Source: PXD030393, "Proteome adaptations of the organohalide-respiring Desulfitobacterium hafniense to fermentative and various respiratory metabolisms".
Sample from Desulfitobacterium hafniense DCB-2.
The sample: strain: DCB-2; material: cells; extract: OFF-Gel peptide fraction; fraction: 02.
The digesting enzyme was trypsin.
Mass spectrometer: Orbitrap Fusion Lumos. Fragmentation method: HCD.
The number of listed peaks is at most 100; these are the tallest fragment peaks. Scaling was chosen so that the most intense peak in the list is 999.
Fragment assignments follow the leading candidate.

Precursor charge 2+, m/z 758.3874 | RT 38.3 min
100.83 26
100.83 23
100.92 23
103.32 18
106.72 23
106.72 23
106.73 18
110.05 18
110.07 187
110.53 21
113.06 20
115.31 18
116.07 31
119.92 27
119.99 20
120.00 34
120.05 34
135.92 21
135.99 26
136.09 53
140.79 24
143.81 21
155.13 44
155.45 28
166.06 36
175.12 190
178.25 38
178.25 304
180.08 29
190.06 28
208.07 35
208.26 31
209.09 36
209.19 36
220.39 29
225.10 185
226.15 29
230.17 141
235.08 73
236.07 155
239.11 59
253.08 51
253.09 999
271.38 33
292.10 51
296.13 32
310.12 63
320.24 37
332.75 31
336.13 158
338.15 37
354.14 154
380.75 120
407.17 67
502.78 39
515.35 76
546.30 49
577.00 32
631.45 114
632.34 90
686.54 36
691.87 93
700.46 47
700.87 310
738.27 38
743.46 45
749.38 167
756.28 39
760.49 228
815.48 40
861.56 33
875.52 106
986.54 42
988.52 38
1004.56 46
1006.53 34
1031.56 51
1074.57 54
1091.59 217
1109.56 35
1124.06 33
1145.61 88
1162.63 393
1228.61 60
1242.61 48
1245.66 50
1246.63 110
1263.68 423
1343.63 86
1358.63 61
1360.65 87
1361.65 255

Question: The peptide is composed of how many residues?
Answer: Length: 11 residues.

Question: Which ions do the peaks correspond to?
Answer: y1+ at 175.12 | y3+ at 631.45 | y4+ at 760.49 | y5+ at 875.52 | y6+ at 1004.56 | y6++ at 502.78 | y7+ at 1091.59 | y7++ at 546.30 | y8+ at 1162.63 | y9+ at 1263.68 | y9++ at 632.34 | y10++ at 700.87 | b2+ at 253.09 | b3+ at 354.14 | b7+ at 756.28 | y2-NH3+ at 515.35 | y4-NH3+ at 743.46 | y6-H2O+ at 986.54 | y7-NH3+ at 1074.57 | y8-NH3+ at 1145.61 | y9-H2O+ at 1245.66 | y10-H2O++ at 691.87 | b2-H2O+ at 235.08 | b3-H2O+ at 336.13 | b4-H2O+ at 407.17 | b7-H2O+ at 738.27 | a2+ at 225.10 | precursor-H2O++ at 749.38 | internal HT at 239.11 | immonium H at 110.07 | cleaved tag at 230.17

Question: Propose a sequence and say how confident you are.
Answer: DHTASEDEVK[TMT6plex]R, probability 99%

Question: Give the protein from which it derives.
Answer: Ribosome-recycling factor (frr, B8FRG2), residues 145 to 155.